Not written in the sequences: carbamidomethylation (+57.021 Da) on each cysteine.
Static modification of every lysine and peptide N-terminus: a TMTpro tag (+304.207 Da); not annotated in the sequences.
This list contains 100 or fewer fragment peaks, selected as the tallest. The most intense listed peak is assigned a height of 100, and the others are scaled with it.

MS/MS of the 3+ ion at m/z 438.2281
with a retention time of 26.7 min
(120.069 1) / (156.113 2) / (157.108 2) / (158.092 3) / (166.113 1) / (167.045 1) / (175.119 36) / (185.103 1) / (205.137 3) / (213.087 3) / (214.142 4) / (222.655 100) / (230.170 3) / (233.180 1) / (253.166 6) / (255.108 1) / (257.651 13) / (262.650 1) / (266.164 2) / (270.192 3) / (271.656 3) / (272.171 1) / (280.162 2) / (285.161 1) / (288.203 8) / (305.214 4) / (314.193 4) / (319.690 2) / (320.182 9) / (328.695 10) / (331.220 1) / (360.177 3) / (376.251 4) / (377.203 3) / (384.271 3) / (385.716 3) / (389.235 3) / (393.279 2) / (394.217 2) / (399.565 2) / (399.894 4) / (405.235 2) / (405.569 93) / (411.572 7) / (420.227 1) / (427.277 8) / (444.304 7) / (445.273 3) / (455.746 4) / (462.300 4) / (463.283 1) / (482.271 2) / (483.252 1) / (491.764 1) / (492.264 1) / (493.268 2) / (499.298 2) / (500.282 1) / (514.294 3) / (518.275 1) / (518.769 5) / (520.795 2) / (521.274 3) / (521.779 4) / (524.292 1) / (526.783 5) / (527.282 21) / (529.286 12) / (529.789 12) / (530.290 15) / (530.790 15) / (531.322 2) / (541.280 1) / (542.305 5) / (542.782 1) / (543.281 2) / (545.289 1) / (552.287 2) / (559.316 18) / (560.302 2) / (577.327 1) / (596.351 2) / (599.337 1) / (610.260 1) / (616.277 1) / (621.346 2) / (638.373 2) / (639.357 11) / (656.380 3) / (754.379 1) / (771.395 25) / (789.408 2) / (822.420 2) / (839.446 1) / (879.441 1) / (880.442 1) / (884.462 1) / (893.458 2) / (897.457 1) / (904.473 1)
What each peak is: 175.119: y1+ +R, 331.220: y2+ +R, 166.113: y2++, 444.304: y3+ +L, 222.655: y3++, 656.380: y5+ +PD, 328.695: y5++, 385.716: y6++ +N, 376.251: b1+ +A, 157.108: y1-H2O+, 158.092: y1-NH3+, 314.193: y2-NH3+, 427.277: y3-NH3+, 214.142: y3-NH3++, 542.305: y4-NH3+, 271.656: y4-NH3++, 638.373: y5-H2O+, 639.357: y5-NH3+, 319.690: y5-H2O++, 320.182: y5-NH3++, 377.203: y6-NH3++, 839.446: y7-H3PO4+, 420.227: y7-H3PO4++, 445.273: b2-H3PO4+, 559.316: b3-H3PO4+, 771.395: b5-H3PO4+, 520.795: b7-H3PO4++, 405.569: p-H3PO4+++, 213.087: int(PD), 270.192: int(LR), 482.271: int(PDLR), 305.214: intact tag
Candidate sequences: {"AS[Phospho]NPDLRR": 0.99}
Mods: phosphorylation on S2 | Molecular formula: C45[13C]7H91N16[15N]2O19P | Theoretical neutral mass: 1311.6621 Da | Precursor error: +0.3 ppm | Explained intensity: 63% | Bond coverage: 6 of 7 | Residues whose order the peaks leave open: P4-D5

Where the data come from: Derived from Homo sapiens. The sample: run type: fraction series; extract: Fe-NTA phosphopeptide enrichment; fraction: 19. Proteins were proteolysed with trypsin. The spectra come from Orbitrap Ascend, and fragmentation was by HCD.